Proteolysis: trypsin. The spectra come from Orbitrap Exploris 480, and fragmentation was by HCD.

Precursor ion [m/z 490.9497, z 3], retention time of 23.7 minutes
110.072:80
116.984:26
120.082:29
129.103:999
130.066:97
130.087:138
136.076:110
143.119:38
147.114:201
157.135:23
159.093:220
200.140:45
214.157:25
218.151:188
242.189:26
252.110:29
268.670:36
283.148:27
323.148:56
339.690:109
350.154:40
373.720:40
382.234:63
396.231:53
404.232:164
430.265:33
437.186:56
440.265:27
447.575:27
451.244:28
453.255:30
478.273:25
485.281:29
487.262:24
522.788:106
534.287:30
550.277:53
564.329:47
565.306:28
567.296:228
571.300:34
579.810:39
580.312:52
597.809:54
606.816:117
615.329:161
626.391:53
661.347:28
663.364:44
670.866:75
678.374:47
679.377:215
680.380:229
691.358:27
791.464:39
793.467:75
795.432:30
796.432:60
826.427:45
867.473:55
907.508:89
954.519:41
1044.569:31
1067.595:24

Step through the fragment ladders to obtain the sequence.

The neutral mass of the precursor (m/z 490.9497, 3+) is 1469.827 Da.

y ions: C-terminus first, starting mass water plus a proton (19.018):
y1 147.114: +128.096 = K
y2 218.151: +71.037 = A
y3 404.232: +186.081 = W
y4 567.296: +163.064 = Y
y5 680.380: +113.084 = L/I
y6 793.467: +113.087 = L/I
y7 907.508: +114.041 = N
y8 1044.569: +137.061 = H
Final y -> MH+: 426.27 = an unresolved gap

The b-ion series, read from the N-terminus, with a start of 1.007 (one proton):
b2 242.189: +241.182 = a gap, perhaps K + L/I
b? 564.329: +322.140 = an unresolved gap
b? 678.374: +114.045 = N
b? 791.464: +113.090 = L/I

Across the two ladders, b 242.189 to the complement of y 1044.569: 185.08 = a gap, perhaps A + N, or G + Q

Sequence with mass gaps: <gap 241.182><gap 185.08>HNLLYWAK. Leu and Ile weigh the same, so both are written L.

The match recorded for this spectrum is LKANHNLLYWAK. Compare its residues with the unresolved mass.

The gap of 241.182 is LK, calculated 241.179.
The gap of 185.08 is AN, calculated 185.080.
The peptide's calculated mass is 1469.814 Da.

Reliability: 0.99
Peak annotations: 110.072 -> Imm-H, 129.103 -> y1-H2O, 130.087 -> y1-NH3, 136.076 -> Imm-Y, 147.114 -> y1, 159.093 -> Imm-W, 200.140 -> y2-H2O, 218.151 -> y2, 242.189 -> b2, 252.110 -> internal NH, 323.148 -> internal ANH, 339.690 -> b6(2+), 350.154 -> internal YW, 396.231 -> b7(2+), 404.232 -> y3, 451.244 -> internal KANH, 453.255 -> y11(3+), 522.788 -> y8(2+), 564.329 -> b5, 567.296 -> y4, 571.300 -> y9-NH3(2+), 579.810 -> y9(2+), 580.312 -> y9(2+)+i, 606.816 -> y10-NH3(2+), 615.329 -> y10(2+), 661.347 -> b6-NH3, 670.866 -> y11-NH3(2+), 678.374 -> b6, 679.377 -> y11(2+), 680.380 -> y5, 791.464 -> b7, 793.467 -> y6, 907.508 -> y7, 1044.569 -> y8